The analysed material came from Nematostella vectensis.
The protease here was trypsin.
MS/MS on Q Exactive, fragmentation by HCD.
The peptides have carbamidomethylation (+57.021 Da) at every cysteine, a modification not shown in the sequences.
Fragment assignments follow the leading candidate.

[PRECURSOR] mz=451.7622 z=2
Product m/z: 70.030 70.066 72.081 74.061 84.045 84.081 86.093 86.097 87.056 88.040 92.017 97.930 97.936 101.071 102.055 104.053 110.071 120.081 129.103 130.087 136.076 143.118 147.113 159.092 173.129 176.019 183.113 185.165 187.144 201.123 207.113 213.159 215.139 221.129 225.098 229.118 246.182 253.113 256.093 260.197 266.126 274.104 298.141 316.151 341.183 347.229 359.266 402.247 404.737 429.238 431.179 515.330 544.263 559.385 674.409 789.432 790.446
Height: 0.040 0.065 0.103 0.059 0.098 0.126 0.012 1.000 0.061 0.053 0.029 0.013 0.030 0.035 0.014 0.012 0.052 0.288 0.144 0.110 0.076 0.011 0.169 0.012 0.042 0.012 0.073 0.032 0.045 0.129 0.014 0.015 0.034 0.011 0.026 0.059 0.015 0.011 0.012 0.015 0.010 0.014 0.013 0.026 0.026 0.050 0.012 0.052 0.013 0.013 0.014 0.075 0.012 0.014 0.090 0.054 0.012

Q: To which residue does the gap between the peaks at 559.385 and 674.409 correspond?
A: A residue mass of 115.027, that of aspartate (D), matches the observed gap of 115.024.

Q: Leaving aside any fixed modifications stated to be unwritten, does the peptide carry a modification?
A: The answer is no.

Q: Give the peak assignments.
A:
ion	m/z
V immonium	72.081
T immonium	74.061
K-NH3 immonium	84.081
L/I immonium	86.097
D immonium	88.040
y1-H2O	129.103
y1-NH3	130.087
y1	147.113
VL-CO internal	185.165
a2	201.123
VL internal	213.159
b2	229.118
y2	246.182
a3	316.151
y3	359.266
DTVL internal	429.238
DDTV internal	431.179
b5	544.263
y5	559.385
y6	674.409
y7	789.432

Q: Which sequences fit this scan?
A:
  LDDTVLVK: near certain, 99%

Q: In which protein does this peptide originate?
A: T-complex protein 1 subunit epsilon (NEMVEDRAFT_v1g233945, A7RGP0), residues 225 to 232 (shared; other genes: 1).

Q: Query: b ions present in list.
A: b2 and b5.

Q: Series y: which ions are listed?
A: y1, y2, y3, y5, y6 and y7.

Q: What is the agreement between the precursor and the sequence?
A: The expected m/z is 451.7633, making the error -2.4 ppm.